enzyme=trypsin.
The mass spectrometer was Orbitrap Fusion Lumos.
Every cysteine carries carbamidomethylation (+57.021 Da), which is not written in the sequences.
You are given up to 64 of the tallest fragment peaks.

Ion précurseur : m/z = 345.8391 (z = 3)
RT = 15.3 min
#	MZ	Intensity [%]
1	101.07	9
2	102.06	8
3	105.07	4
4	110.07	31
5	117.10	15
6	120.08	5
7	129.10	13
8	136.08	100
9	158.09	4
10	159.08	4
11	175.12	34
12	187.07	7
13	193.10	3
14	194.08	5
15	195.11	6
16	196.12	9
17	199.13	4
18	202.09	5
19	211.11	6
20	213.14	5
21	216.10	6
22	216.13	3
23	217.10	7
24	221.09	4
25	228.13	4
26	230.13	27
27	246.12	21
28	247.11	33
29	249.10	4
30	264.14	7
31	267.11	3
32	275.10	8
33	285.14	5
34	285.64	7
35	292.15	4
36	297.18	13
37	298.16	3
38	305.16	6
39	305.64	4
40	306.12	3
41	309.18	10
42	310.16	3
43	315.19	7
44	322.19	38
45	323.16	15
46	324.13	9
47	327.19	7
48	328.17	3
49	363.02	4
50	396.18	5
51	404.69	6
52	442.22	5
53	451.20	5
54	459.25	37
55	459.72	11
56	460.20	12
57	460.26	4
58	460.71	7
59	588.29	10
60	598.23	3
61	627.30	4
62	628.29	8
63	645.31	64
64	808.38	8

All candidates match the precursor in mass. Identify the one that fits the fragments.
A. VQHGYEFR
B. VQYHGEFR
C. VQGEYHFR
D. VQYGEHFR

VQYGEHFR, candidate D. For the b and y ions, the match counts are 5 for A, 7 for B, 7 for C and 10 for D.

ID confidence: 99%
Peaks accounted for: 101.07 immonium Q, 102.06 immonium E, 110.07 immonium H, 120.08 immonium F, 136.08 immonium Y, 158.09 y1-NH3, 159.08 int. GE-CO, 175.12 y1, 187.07 int. GE, 193.10 int. YG-CO, 211.11 b2-NH3, 221.09 int. YG, 228.13 b2, 230.13 y3++, 249.10 int. EH-H2O, 267.11 int. EH, 285.14 int. HF, 285.64 y4-H2O++, 305.16 y2-NH3, 322.19 y2, 323.16 y5++, 324.13 int. GEH, 396.18 y6-NH3++, 404.69 y6++, 442.22 y3-NH3, 459.25 y3, 459.72 y7-H2O++, 588.29 y4, 627.30 y5-H2O, 628.29 y5-NH3, 645.31 y5, 808.38 y6